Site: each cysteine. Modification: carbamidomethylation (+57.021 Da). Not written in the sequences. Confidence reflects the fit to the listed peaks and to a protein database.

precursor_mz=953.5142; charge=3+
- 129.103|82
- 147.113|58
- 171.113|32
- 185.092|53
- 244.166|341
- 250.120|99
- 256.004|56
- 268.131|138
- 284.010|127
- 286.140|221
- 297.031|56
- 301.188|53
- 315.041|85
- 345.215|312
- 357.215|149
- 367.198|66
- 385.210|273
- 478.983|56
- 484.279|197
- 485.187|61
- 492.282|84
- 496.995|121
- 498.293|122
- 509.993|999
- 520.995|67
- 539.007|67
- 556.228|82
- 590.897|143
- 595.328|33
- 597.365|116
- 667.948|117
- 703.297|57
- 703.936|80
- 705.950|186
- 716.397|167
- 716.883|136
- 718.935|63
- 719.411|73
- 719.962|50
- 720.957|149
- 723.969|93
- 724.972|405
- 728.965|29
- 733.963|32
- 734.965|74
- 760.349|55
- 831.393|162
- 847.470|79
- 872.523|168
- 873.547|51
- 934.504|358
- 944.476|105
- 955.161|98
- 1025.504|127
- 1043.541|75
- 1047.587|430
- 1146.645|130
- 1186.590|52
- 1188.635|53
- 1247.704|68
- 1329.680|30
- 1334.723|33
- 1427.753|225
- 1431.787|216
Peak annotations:
147.113	y1
244.166	y2
345.215	y3
492.282	y4
719.411	y6
847.470	y7
934.504	y8
1047.587	y9
1146.645	y10
1247.704	y11
1431.787	y13
716.397	y13++
171.113	b2
286.140	b3
385.210	b4
484.279	b5
597.365	b6
872.523	b8
1427.753	b13
129.103	y1-H2O
268.131	b3-H2O
367.198	b4-H2O
357.215	a4
185.092	internal PS
485.187	internal PEEE
498.293	internal PSTVL
556.228	internal PEEEA
Proposed peptide: VADVVIKFPEEEAPSTVLSQNLFTPK
Assignment confidence: high, 99%
Lower-ranked matches: none
Elemental formula: C131H208N30O41; Error: +3.3 ppm; Bonds covered: 17 of 25; Source protein: Dolichyl-diphosphooligosaccharide--protein glycosyltransferase subunit 2 (RPN2, P04844); Position in protein: 498-523; Taxon: Homo sapiens; Precursor neutral mass: 2857.521 Da; Residues the ladder does not order: V1-A2, K7-F8, P9-A13, P14-S15, N21-L22

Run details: The sample analysed here came from Homo sapiens. These are HCD spectra.